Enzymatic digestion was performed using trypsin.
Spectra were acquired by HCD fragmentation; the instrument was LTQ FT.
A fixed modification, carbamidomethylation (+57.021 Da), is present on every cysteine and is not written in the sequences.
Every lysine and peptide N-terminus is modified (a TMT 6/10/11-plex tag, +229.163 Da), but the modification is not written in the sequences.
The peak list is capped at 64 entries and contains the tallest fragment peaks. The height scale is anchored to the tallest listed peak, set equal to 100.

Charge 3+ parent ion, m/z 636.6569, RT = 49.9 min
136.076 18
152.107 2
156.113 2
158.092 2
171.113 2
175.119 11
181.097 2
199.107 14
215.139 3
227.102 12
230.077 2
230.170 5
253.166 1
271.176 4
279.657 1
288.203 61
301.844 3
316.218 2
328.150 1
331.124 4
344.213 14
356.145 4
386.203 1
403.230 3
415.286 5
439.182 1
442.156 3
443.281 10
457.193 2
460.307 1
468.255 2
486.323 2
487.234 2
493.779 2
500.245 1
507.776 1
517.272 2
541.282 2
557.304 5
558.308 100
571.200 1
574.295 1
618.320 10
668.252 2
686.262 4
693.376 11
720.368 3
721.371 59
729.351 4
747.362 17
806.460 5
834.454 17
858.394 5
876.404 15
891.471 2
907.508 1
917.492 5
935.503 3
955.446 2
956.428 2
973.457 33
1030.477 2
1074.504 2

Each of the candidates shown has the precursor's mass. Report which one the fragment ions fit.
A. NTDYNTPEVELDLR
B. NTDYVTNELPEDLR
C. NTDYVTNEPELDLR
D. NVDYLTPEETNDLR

Answer: D, NVDYLTPEETNDLR. Ion matches (b and y): 4 for A, 4 for B, 4 for C and 16 for D.

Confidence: 99%
Marked peaks: 136.076: immonium Y, 158.092: y(1)-NH3, 171.113: int(TP-CO), 175.119: y(1), 181.097: int(TP-H2O), 199.107: int(TP), 215.139: int(LT), 227.102: int(PE), 230.077: int(ND), 230.170: whole tag, 271.176: y(2)-NH3, 288.203: y(2), 316.218: a(1), 328.150: int(TPE), 331.124: int(TND), 344.213: b(1), 356.145: int(PEE), 386.203: y(3)-NH3, 403.230: y(3), 415.286: a(2), 443.281: b(2), 457.193: int(TPEE), 487.234: y(8)++, 500.245: y(4)-NH3, 517.272: y(4), 541.282: b(3)-NH3, 558.308: b(3), 618.320: y(5), 686.262: int(PEETND), 693.376: a(4), 721.371: b(4), 729.351: y(6)-H2O, 747.362: y(6), 806.460: a(5), 834.454: b(5), 858.394: y(7)-H2O, 876.404: y(7), 907.508: a(6), 917.492: b(6)-H2O, 935.503: b(6), 955.446: y(8)-H2O, 956.428: y(8)-NH3, 973.457: y(8), 1074.504: y(9)